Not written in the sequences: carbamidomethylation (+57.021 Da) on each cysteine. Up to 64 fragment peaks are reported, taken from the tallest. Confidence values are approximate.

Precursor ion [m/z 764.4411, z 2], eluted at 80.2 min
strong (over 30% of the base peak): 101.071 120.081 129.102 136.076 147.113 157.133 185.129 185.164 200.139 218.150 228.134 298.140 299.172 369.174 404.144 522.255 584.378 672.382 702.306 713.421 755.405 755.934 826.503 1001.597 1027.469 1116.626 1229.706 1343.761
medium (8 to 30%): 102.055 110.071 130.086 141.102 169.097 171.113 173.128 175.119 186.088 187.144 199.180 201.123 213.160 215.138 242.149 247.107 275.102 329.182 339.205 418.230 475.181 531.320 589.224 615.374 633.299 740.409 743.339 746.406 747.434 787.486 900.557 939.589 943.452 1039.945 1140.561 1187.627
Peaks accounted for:
147.113  y1
218.150  y2
418.230  y4
531.320  y5
900.557  y8
1001.597  y9
1116.626  y10
1229.706  y11
1343.761  y12
672.382  y12²⁺
185.129  b2
299.172  b3
129.102  y1-H2O
130.086  y1-NH3
200.139  y2-H2O
201.123  y2-NH3
329.182  y3-H2O
157.133  a2
755.934  p-NH3²⁺
101.071  imm. Q
102.055  imm. E
Ranked matches:
1. AINLDTIQKLAEAK, probability 0.99
Modified residues: none; Calculated monoisotopic mass: 1526.8668 Da; Precursor mass error: +0.5 ppm; Intensity explained: 44%; Bond coverage: 9 of 13; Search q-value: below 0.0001; Observed mass: 1526.868 Da; Order taken from the database: A1-I2, I7-K9, A11-E12

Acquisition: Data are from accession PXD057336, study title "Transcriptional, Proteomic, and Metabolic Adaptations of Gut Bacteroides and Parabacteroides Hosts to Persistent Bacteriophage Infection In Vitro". Proteolysis: trypsin. Data were collected with HCD fragmentation on Orbitrap Exploris 480.